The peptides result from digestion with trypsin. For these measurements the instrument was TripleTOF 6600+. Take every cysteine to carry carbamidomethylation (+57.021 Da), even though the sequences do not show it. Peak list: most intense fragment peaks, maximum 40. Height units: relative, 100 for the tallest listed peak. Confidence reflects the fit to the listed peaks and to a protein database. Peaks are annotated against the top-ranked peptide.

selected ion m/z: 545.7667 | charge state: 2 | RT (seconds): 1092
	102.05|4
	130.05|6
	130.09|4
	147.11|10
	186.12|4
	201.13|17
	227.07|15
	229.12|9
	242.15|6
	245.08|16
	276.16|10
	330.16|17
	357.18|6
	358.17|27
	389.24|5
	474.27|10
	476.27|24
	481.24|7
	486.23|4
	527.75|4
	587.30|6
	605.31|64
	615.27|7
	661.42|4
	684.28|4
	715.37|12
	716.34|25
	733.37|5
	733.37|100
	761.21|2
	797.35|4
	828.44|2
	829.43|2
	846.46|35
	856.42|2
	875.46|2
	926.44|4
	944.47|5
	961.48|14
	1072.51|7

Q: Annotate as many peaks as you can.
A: {"y6": 733.37, "y5": 605.31, "y7": 846.46, "b3": 358.17, "y6-NH3": 716.34, "y4": 476.27, "a3": 330.16, "b2": 245.08, "b2-H2O": 227.07, "y8": 961.48, "y6-H2O": 715.37, "y2": 276.16, "y1": 147.11, "int. DL": 229.12, "y8++": 481.24, "b5": 615.27, "y5-H2O": 587.30, "b1": 130.05, "int. DLQ": 357.18, "y3": 389.24, "y8-NH3": 944.47, "a1": 102.05, "y1-NH3": 130.09, "b4": 486.23, "b6-H2O": 684.28, "y7-H2O": 828.44, "y7-NH3": 829.43}

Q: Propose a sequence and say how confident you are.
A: [Acetyl]-SDLQESLEK
Estimated probability: 99%
Lower-ranked matches: -

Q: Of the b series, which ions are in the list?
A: b1, b2, b3, b4 and b5.

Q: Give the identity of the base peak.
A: What appears at m/z 733.37 is y6, namely the last 6 residues (QESLEK), charge 1+.